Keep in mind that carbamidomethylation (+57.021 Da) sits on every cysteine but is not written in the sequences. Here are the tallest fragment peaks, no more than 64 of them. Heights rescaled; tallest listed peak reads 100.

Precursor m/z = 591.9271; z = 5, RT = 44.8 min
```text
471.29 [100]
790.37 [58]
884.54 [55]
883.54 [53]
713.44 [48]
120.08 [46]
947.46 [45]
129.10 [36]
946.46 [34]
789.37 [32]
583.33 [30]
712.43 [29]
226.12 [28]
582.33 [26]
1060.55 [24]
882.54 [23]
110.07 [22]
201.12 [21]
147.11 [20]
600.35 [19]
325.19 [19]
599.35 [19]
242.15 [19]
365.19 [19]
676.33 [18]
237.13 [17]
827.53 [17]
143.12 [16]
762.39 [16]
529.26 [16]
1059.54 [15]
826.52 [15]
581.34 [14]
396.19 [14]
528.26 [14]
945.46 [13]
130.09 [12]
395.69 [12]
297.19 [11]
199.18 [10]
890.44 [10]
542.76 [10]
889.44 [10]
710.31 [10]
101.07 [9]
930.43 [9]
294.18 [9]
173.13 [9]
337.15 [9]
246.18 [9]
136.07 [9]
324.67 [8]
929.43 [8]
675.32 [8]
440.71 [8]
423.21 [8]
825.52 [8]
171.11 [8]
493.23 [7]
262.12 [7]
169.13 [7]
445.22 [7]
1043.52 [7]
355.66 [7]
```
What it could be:
#1 KGEEEHLGILGPQLHANVGDKVNIIFK (0.60)
Measured neutral mass: 2954.599 Da
Fragment ions: y1 +K = 147.11, y2 +F = 294.18, b6 = 710.31, b6 2+ = 355.66, b8 2+ +LG = 440.71, y1-H2O = 129.10, y1-NH3 = 130.09, Imm-Q = 101.07, Imm-H = 110.07, Imm-F = 120.08
Another precursor seems to contribute: VHQYFNVGLIQPGAVK (3+, m/z 590.66): b2 = 237.13, y2 = 246.18, b3 = 365.19, y5 = 471.29, b4 = 528.26, y6 = 599.35, b5 = 675.32, y7 = 712.43, b6 = 789.37, y8 = 825.52, y9 = 882.54, b8 = 945.46

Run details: Digestion enzyme: trypsin. Measured on Q Exactive HF-X.